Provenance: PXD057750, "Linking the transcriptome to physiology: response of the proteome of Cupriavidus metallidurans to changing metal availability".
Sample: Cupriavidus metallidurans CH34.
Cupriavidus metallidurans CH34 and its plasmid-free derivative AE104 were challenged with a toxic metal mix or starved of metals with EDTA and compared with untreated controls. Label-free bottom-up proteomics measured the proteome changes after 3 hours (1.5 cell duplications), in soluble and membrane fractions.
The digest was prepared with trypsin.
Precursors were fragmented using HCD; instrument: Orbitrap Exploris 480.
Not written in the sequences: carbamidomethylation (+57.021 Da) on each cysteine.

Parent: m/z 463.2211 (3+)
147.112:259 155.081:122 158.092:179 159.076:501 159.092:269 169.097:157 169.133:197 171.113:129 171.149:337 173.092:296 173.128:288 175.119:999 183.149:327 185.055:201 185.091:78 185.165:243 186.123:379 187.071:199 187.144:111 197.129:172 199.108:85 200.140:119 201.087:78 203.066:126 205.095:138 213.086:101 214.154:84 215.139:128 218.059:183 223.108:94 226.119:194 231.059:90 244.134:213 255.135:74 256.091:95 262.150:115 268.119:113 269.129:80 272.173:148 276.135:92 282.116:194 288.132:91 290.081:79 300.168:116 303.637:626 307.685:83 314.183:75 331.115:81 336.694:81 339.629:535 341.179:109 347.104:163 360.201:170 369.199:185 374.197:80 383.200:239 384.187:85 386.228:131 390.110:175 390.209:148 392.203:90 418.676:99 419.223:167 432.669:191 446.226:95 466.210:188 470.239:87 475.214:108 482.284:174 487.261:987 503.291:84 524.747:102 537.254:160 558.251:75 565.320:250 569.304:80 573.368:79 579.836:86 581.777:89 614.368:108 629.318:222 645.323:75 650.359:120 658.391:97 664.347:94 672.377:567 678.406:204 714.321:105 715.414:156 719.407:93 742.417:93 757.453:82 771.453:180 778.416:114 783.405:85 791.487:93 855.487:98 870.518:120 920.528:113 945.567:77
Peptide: GEGCEIIM(+15.99)IGHR (confident)
Modifications: oxidation on M8; Molecular formula: C56H94N18O19S2; Monoisotopic mass: 1386.6384 Da; Mass error: +2.2 ppm; Explained intensity: 19%; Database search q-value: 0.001; Protein: 4-hydroxy-3-methylbut-2-enyl diphosphate reductase (ispH, Q1LJD5); Position in protein: 129-140; Organism: Cupriavidus metallidurans; Neutral mass: 1386.641 Da; Residues the ladder does not order: G1-E2, G3-E5, G10-H11
What each peak is:
y1-NH3	158.092
a2	159.076
y1	175.119
b2	187.071
y3	369.199
y4	482.284
y5-CH4SO	565.320
y5	629.318
y6-CH4SO	678.406
y7-CH4SO	791.487
y7	855.487
y8-CH4SO	920.528